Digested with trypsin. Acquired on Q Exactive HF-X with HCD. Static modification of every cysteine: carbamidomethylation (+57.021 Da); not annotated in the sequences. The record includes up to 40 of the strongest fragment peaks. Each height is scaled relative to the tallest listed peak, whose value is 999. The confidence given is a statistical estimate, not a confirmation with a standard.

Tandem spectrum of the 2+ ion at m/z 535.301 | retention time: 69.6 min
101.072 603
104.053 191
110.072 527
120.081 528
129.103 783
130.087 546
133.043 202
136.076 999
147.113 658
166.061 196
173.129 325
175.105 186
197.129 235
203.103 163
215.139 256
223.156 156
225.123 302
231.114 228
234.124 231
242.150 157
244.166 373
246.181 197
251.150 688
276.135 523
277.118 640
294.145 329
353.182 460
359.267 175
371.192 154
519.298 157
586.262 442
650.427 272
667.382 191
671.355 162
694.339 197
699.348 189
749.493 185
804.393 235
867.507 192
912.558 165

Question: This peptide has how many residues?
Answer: The peptide is 9 residues long.

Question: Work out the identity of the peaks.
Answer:
| m/z | ion |
|---|---|
| 136.08 | immonium Y |
| 129.10 | y_1-H2O |
| 147.11 | y_1 |
| 130.09 | y_1-NH3 |
| 120.08 | immonium F |
| 244.17 | y_2 |
| 867.51 | y_7 |
| 667.38 | y_5 |
| 175.11 | a_2 |
| 203.10 | b_2 |

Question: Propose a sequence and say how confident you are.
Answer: TTTVIFYPK - 99%

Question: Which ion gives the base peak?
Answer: m/z 136.076 corresponds to immonium Y, i.e. the immonium ion of tyrosine.

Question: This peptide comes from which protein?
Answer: Putative glutathione-specific gamma-glutamylcyclotransferase 2 (Chac2, Q9CQG1), residues 89 to 97.

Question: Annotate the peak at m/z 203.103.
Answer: The annotation at m/z 203.103 is b_2, which stands for the first 2 residues (TT), charge 1+.